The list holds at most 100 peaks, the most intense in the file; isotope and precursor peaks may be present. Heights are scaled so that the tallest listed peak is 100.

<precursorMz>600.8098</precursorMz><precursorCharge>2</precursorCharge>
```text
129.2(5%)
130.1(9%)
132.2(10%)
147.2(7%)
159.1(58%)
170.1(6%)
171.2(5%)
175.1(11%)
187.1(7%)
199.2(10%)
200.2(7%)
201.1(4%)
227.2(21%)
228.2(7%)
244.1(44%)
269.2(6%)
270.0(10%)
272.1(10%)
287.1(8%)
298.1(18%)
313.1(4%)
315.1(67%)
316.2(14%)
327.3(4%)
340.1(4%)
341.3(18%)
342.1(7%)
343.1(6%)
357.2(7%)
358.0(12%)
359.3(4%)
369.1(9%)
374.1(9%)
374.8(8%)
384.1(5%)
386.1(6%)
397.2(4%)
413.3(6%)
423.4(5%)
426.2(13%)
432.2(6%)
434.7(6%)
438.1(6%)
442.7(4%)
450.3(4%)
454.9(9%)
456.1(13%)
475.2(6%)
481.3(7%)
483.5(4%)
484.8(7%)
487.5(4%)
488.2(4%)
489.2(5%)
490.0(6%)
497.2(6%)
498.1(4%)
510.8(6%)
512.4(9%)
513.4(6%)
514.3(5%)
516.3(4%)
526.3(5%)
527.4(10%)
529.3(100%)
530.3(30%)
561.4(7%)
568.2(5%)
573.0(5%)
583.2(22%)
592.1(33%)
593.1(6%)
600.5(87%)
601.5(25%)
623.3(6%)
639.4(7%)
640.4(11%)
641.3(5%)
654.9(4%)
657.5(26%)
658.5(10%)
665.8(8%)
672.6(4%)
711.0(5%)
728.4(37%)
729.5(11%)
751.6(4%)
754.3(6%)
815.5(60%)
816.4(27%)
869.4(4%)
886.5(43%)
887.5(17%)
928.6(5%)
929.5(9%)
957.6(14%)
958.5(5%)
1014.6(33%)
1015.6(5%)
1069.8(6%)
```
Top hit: WGAASAQPGSLR
P(correct): 0.99
Formula: C52H81N17O16 | Precursor mass error: +0.3 ppm | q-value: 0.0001 | Species: Methylorubrum extorquens | Precursor neutral mass: 1199.605 Da | Order not fixed by the main ion series: P8-L11
Labelled peaks: 175.1 -> y_1, 227.2 -> b_2-NH3, 244.1 -> b_2, 287.1 -> a_3, 298.1 -> b_3-NH3, 315.1 -> b_3, 512.4 -> y_5-NH3, 516.3 -> a_6, 526.3 -> b_6-H2O, 529.3 -> y_5, 530.3 -> y_5 isotope, 592.1 -> precursor-H2O 2+, 639.4 -> y_6-H2O, 640.4 -> y_6-NH3, 641.3 -> y_6-NH3 isotope, 657.5 -> y_6, 658.5 -> y_6 isotope, 728.4 -> y_7, 729.5 -> y_7 isotope, 815.5 -> y_8, 816.4 -> y_8 isotope, 886.5 -> y_9, 887.5 -> y_9 isotope, 957.6 -> y_10, 958.5 -> y_10 isotope, 1014.6 -> y_11, 1015.6 -> y_11 isotope

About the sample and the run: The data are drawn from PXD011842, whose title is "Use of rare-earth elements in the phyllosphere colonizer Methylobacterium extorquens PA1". The sample was obtained from Methylorubrum extorquens PA1. Recorded for this sample: strain: PA1; material: bacterial cells. Digestion was done with trypsin. Instrument = Orbitrap Fusion; fragmentation = HCD. Fragments were measured at unit resolution, so match them within 0.5 m/z.